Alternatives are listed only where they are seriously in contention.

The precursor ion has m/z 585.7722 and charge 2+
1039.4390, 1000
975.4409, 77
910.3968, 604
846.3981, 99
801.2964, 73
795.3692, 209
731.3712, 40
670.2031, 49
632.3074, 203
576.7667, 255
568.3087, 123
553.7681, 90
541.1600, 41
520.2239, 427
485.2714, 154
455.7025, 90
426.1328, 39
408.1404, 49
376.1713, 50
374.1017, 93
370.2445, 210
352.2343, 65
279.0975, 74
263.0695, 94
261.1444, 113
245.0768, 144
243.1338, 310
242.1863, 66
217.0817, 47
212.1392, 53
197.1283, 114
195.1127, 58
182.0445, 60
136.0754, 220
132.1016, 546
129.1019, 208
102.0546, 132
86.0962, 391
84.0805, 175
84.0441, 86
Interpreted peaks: 132.1016 y1, 261.1444 y2, 376.1713 y3, 801.2964 y6, 242.1863 b2, 370.2445 b3, 485.2714 b4, 632.3074 b5, 795.3692 b6, 910.3968 b7, 455.7025 b7^2, 1039.4390 b8, 520.2239 b8^2, 243.1338 y2-18, 352.2343 b3-18, 568.3087 b5-64, 731.3712 b6-64, 846.3981 b7-64, 975.4409 b8-64, 553.7681 p-64^2, 576.7667 p-18^2, 217.0817 int. DE-28, 245.0768 int. DE, 263.0695 int. DM[Oxidation], 279.0975 int. YD, 408.1404 int. YDE, 426.1328 int. DM[Oxidation]Y, 541.1600 int. DM[Oxidation]YD, 84.0441 immonium E-18, 84.0805 immonium K-17, 86.0962 immonium L/I, 102.0546 immonium E, 136.0754 immonium Y
Candidates:
  KLQDM[Oxidation]YDEL (0.99)
Monoisotopic mass: 1169.5274 Da
Precursor error: +2.1 ppm
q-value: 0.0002
Taxon: Homo sapiens
Precursor neutral mass: 1169.530 Da
Order not shown by the fragments: K1-L2

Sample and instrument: Sample species: Homo sapiens. The sample: run type: fraction series; strain: SK-N-MC expressing HLA-A*02:01; material: cells; health: Ewing sarcoma; treatment: interferon gamma; dose: 100 IU/mL; time: 24 h; extract: HLA class I peptides (bb7.2 immunoprecipitation); fraction: 1. No protease step here; the peptides were measured undigested. Which instrument and fragmentation? Orbitrap Fusion and HCD.